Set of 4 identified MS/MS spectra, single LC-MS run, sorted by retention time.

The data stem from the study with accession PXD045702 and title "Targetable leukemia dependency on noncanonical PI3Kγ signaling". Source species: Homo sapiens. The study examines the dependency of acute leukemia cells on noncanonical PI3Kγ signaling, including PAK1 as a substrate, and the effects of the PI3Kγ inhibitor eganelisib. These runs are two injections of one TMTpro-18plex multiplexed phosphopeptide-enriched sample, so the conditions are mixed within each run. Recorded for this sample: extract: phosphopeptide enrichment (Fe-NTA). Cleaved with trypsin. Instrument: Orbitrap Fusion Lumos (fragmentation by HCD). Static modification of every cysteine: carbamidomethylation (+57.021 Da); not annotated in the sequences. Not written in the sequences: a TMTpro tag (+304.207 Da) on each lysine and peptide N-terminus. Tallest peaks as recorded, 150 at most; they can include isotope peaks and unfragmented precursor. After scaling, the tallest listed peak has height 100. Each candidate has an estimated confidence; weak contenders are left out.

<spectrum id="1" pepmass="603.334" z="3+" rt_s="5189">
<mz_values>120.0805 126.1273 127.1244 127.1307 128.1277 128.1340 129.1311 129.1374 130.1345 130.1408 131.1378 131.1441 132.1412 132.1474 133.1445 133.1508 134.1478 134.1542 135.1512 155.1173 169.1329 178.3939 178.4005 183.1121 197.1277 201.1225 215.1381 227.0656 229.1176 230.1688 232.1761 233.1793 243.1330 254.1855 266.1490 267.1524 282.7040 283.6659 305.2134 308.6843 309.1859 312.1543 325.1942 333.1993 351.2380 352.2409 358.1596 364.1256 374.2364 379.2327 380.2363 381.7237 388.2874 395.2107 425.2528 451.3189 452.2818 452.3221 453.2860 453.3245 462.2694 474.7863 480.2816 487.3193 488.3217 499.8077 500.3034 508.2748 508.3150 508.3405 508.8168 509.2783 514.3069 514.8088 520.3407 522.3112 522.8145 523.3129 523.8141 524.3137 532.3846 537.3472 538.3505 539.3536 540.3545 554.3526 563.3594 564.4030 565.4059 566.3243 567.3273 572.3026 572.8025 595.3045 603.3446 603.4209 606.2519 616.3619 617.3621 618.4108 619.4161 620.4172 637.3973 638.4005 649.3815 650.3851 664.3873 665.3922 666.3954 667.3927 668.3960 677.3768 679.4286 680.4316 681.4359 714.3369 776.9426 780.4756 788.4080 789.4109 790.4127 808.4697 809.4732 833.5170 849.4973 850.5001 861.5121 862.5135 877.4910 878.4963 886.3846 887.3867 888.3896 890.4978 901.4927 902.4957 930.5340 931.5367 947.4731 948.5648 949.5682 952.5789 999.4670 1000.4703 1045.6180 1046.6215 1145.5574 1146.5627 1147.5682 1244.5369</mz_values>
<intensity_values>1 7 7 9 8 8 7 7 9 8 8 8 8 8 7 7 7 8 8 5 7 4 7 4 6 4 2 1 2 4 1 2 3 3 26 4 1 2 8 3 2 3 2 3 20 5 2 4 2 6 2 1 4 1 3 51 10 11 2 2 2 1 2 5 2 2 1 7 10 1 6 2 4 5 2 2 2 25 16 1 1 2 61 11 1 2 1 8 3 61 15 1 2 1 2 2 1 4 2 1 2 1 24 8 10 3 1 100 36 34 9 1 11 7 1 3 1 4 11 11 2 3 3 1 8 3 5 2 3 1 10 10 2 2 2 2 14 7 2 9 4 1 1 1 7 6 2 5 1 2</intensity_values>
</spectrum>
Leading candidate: FNVPVS(+79.97)LESK (very strong)
Mods: phosphorylation on S6 | Monoisotopic mass: 1806.9778 Da | Explained intensity: 67% | Cleavages seen: 7 of 9 | Taxon: Homo sapiens
Peak annotations:
ion	m/z
immonium F	120.0805
reporter ion	126.1273
reporter ion	127.1244
reporter ion	127.1307
reporter ion	128.1277
reporter ion	128.1340
reporter ion	129.1311
reporter ion	129.1374
reporter ion	130.1345
reporter ion	130.1408
reporter ion	131.1378
reporter ion	131.1441
reporter ion	132.1412
reporter ion	132.1474
reporter ion	133.1445
reporter ion	133.1508
reporter ion	134.1478
reporter ion	134.1542
reporter ion	135.1512
VP-CO internal	169.1329
VP internal	197.1277
LE-CO internal	215.1381
LE internal	243.1330
intact tag	305.2134
y3-H2O++	325.1942
PVS(+79.97) internal	364.1256
y5-H3PO4++	425.2528
y1	451.3189
b1	452.2818
y1 iso1	452.3221
b1 iso1	453.2860
y1 iso2	453.3245
y6-H3PO4++	474.7863
y2-H2O	520.3407
y7-H3PO4++	523.3129
y7-H3PO4++ iso1	523.8141
y7-H3PO4++ iso2	524.3137
y2	538.3505
y2 iso1	539.3536
y2 iso2	540.3545
b2	566.3243
b2 iso1	567.3273
y7++	572.3026
y7++ iso1	572.8025
PVS(+79.97)LE internal	606.2519
a3	637.3973
a3 iso1	638.4005
y3-H2O	649.3815
y3-H2O iso1	650.3851
b3	665.3922
b3 iso1	666.3954
y4	780.4756
a5	833.5170
y5-H3PO4	849.4973
y5-H3PO4 iso1	850.5001
b5	861.5121
b5 iso1	862.5135
b6-H3PO4	930.5340
b6-H3PO4 iso1	931.5367
y5	947.4731
y6-H3PO4	948.5648
y6-H3PO4 iso1	949.5682
y7-H3PO4	1045.6180
y7-H3PO4 iso1	1046.6215

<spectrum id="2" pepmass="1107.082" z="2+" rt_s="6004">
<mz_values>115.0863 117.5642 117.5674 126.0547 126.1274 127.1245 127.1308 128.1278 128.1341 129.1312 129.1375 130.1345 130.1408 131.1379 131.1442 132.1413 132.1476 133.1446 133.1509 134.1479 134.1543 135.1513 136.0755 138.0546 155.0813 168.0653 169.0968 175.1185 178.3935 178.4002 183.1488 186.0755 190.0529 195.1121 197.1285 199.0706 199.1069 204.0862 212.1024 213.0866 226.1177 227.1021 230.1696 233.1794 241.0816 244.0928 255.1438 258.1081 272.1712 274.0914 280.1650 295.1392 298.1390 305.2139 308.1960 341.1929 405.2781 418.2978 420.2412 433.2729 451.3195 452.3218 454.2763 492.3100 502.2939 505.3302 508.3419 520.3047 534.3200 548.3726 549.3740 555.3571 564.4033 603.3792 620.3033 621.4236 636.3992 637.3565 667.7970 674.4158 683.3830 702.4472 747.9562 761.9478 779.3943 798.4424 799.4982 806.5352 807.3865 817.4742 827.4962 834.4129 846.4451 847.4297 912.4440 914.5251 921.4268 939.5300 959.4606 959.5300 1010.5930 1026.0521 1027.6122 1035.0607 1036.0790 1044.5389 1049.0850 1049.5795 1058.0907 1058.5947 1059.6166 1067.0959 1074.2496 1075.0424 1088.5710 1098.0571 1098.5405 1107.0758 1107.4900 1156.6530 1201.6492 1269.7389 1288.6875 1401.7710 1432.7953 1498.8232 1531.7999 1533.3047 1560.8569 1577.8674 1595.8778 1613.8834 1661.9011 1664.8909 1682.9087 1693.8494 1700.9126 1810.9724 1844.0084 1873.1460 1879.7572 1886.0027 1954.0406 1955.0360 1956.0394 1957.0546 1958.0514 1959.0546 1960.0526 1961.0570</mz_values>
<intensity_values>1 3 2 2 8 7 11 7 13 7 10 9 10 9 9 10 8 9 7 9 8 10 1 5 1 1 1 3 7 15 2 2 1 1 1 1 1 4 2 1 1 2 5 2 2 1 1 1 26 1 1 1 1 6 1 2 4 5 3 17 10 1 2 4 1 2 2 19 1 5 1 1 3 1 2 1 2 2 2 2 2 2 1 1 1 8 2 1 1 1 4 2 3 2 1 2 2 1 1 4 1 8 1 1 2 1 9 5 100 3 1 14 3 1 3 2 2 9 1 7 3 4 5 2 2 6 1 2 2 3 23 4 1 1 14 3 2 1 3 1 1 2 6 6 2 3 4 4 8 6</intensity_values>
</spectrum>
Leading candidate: QSPPLSLEIYQTLS(+79.97)PR (very strong)
Mods: phosphorylation on S14 | Monoisotopic mass: 2212.1465 Da | Explained intensity: 65% | Cleavages seen: 12 of 15 | Taxon: Homo sapiens
Peak annotations:
ion	m/z
reporter ion	126.1274
reporter ion	127.1245
reporter ion	127.1308
reporter ion	128.1278
reporter ion	128.1341
reporter ion	129.1312
reporter ion	129.1375
reporter ion	130.1345
reporter ion	130.1408
reporter ion	131.1379
reporter ion	131.1442
reporter ion	132.1413
reporter ion	132.1476
reporter ion	133.1446
reporter ion	133.1509
reporter ion	134.1479
reporter ion	134.1543
reporter ion	135.1513
immonium Y	136.0755
y1	175.1185
PP internal	195.1121
y2-NH3	255.1438
y2	272.1712
intact tag	305.2139
PPL internal	308.1960
y3-H3PO4	341.1929
a1	405.2781
b1	433.2729
y4-H3PO4	454.2763
a2	492.3100
b2-H2O	502.2939
b2	520.3047
PPLSLE internal	637.3565
y6-H3PO4	683.3830
y14-H3PO4++	798.4424
a5	799.4982
b5	827.4962
y7-H3PO4	846.4451
y14++	847.4297
b6	914.5251
y8-H3PO4	959.5300
b7	1027.6122
precursor-H3PO4++	1058.0907
precursor-H3PO4++ iso1	1058.5947
y9-H3PO4	1088.5710
precursor++	1107.0758
b8	1156.6530
y10-H3PO4	1201.6492
b9	1269.7389
y11-H3PO4	1288.6875
y12-H3PO4	1401.7710
b10	1432.7953
y13-H3PO4	1498.8232
b11	1560.8569
y14-H3PO4	1595.8778
b12	1661.9011
y15-H3PO4	1682.9087
y14	1693.8494
b14-H3PO4	1844.0084

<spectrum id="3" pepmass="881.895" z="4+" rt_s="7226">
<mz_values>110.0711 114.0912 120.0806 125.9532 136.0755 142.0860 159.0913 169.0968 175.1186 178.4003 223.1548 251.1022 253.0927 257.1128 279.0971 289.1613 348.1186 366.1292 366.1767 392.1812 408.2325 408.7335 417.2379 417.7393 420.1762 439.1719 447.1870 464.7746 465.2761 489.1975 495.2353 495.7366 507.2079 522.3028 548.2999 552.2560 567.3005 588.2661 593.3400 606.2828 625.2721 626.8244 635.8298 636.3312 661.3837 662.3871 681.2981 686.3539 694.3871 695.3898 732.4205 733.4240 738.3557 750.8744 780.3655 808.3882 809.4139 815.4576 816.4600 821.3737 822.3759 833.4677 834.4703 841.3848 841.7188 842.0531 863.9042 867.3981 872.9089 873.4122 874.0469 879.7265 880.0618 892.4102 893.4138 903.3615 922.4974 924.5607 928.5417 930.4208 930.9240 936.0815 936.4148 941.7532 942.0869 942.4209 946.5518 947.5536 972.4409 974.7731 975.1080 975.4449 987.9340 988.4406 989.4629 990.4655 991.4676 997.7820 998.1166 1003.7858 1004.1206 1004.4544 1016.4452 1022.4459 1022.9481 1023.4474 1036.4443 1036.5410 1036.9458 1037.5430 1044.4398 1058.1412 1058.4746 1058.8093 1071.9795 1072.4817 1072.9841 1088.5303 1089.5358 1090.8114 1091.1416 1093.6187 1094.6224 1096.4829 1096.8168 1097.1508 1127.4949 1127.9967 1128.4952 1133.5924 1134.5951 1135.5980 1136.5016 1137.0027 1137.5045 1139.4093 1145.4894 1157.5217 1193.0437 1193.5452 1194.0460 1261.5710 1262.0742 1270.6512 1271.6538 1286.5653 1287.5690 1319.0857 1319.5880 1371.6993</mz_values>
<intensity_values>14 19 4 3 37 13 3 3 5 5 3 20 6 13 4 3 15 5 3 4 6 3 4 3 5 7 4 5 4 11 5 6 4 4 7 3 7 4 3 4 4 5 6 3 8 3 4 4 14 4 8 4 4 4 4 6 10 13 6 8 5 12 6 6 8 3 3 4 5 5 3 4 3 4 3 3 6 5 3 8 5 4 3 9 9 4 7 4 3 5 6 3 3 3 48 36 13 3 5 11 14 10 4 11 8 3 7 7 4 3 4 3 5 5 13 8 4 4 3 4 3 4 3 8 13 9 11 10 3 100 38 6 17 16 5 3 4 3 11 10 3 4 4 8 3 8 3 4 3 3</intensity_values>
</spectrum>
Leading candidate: ENLATLFGDMEDLT(+79.97)DEEEVPASQSTENR (strong)
Mods: phosphorylation on T14 | Monoisotopic mass: 3523.5510 Da | Explained intensity: 21% | Cleavages seen: 13 of 27 | Taxon: Homo sapiens
Peak annotations:
ion	m/z
immonium F	120.0806
y1	175.1186
y2	289.1613
y9++	495.2353
y9++ iso1	495.7366
b2	548.2999
y5	606.2828
b3	661.3837
b3 iso1	662.3871
b4	732.4205
b4 iso1	733.4240
b5-H2O	815.4576
b5-H2O iso1	816.4600
y7	821.3737
y7 iso1	822.3759
b5	833.4677
b5 iso1	834.4703
y8	892.4102
y8 iso1	893.4138
b6-H2O	928.5417
b6	946.5518
b6 iso1	947.5536
y9-NH3	972.4409
y9	989.4629
y9 iso1	990.4655
y9 iso2	991.4676
y10	1088.5303
y10 iso1	1089.5358
b7	1093.6187
b7 iso1	1094.6224

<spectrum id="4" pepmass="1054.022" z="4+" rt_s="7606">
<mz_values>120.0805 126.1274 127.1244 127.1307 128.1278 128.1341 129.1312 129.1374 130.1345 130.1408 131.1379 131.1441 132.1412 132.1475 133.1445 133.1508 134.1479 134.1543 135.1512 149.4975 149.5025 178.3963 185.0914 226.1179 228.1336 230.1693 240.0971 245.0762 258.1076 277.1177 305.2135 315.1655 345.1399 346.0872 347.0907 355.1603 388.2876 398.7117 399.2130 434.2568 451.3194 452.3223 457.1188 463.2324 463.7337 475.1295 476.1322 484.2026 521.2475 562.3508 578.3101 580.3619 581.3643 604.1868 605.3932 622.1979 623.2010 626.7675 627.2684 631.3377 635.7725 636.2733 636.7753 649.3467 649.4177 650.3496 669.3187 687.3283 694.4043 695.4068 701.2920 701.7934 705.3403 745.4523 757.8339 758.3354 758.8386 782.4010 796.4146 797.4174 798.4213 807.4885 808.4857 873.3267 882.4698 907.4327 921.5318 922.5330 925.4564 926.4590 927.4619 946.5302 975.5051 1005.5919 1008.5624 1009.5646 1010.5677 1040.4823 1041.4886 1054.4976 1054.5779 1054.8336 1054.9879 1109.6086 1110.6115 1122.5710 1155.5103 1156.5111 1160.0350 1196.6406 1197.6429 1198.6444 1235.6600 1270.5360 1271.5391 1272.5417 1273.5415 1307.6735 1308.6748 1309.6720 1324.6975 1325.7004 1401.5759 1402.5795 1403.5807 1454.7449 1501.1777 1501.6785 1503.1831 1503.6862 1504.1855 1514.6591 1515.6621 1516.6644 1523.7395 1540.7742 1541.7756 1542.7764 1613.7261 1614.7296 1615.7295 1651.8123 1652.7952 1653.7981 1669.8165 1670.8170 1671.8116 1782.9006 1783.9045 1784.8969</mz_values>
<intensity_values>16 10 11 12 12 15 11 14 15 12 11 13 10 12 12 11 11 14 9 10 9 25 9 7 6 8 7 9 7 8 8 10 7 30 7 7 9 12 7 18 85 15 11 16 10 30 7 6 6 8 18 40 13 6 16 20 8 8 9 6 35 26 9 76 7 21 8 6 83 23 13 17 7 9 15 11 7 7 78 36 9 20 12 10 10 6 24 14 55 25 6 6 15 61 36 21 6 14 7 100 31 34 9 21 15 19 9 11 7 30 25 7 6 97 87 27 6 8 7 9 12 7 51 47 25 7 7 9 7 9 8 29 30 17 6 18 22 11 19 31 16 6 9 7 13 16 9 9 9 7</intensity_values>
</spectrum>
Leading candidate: EGSAFEDDDMLVSTTTSNLLLESEQSTSNLNEK (very strong)
Mods: only the fixed ones | Monoisotopic mass: 4212.0401 Da | Explained intensity: 72% | Cleavages seen: 23 of 32 | Taxon: Homo sapiens
Peak annotations:
ion	m/z
immonium F	120.0805
reporter ion	126.1274
reporter ion	127.1244
reporter ion	127.1307
reporter ion	128.1278
reporter ion	128.1341
reporter ion	129.1312
reporter ion	129.1374
reporter ion	130.1345
reporter ion	130.1408
reporter ion	131.1379
reporter ion	131.1441
reporter ion	132.1412
reporter ion	132.1475
reporter ion	133.1445
reporter ion	133.1508
reporter ion	134.1479
reporter ion	134.1543
reporter ion	135.1512
NL internal	228.1336
EQ-H2O internal	240.0971
ED internal	245.0762
EQ internal	258.1076
FE internal	277.1177
intact tag	305.2135
SNL internal	315.1655
SEQ internal	345.1399
DDD internal	346.0872
DDD internal iso1	347.0907
b1	434.2568
y1	451.3194
y1 iso1	452.3223
EDDD internal	475.1295
EDDD internal iso1	476.1322
y2-H2O	562.3508
b3	578.3101
y2	580.3619
y2 iso1	581.3643
b4-H2O	631.3377
b4	649.3467
b4 iso1	650.3496
y3	694.4043
y3 iso1	695.4068
b5	796.4146
b5 iso1	797.4174
b5 iso2	798.4213
y4	807.4885
y4 iso1	808.4857
y5	921.5318
y5 iso1	922.5330
b6	925.4564
b6 iso1	926.4590
b6 iso2	927.4619
y6	1008.5624
y6 iso1	1009.5646
y6 iso2	1010.5677
b7	1040.4823
b7 iso1	1041.4886
y7	1109.6086
y7 iso1	1110.6115
b8	1155.5103
b8 iso1	1156.5111
y8	1196.6406
y8 iso1	1197.6429
y8 iso2	1198.6444
b9	1270.5360
b9 iso1	1271.5391
b9 iso2	1272.5417
b9 iso3	1273.5415
y9-NH3	1307.6735
y9-NH3 iso1	1308.6748
y9-NH3 iso2	1309.6720
y9	1324.6975
y9 iso1	1325.7004
b10	1401.5759
b10 iso1	1402.5795
b10 iso2	1403.5807
b11	1514.6591
b11 iso1	1515.6621
b11 iso2	1516.6644
y11-NH3	1523.7395
y11	1540.7742
y11 iso1	1541.7756
y11 iso2	1542.7764
b12	1613.7261
b12 iso1	1614.7296
b12 iso2	1615.7295
y12-H2O	1651.8123
y12-NH3	1652.7952
y12-NH3 iso1	1653.7981
y12	1669.8165
y12 iso1	1670.8170
y12 iso2	1671.8116
y13	1782.9006
y13 iso1	1783.9045
y13 iso2	1784.8969